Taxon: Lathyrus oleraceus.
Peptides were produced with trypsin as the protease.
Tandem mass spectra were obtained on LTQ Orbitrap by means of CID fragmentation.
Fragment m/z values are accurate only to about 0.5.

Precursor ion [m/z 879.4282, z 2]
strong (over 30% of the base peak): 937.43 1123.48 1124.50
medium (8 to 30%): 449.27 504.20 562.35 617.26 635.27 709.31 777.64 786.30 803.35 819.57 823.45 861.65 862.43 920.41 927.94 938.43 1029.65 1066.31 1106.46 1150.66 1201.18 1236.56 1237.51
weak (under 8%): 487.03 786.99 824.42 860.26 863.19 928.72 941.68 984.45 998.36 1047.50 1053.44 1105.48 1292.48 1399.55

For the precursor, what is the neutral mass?
By the relation M = (m/z − 1.00728) × 2, M is 1756.842 Da.

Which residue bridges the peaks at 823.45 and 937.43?
The distance between the peaks is 113.98, which fits the residue mass of asparagine (N), 114.04.

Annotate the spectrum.
y10 (1123.48); y10 M+1 (1124.50); y9 (937.43); y11 (1236.56); y8 (823.45); y5 (449.27); y11 M+1 (1237.51); y9 M+1 (938.43); y7 (709.31); b6-H2O (617.26); b6 (635.27); y6 or y10 2+ (562.35); y9-NH3 (920.41); y10-NH3 (1106.46); b5-H2O (504.20); b7-H2O (803.35); y14 2+ (786.30); b11-NH3 (1292.48); y8 M+1 (824.42); y12 (1399.55); y10-H2O (1105.48)

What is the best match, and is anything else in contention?
SVGDYIWNNFLGGTSK
Conf.: 99%

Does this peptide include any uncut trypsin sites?
It has none.

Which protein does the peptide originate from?
Acidic endochitinase (KIW84_030213, A0A9D5ATL4, Pisum sativum), residues 123 to 138.

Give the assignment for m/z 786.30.
The identity of the m/z 786.30 peak is y14 2+: the last 14 residues (GDYIWNNFLGGTSK), charge 2+.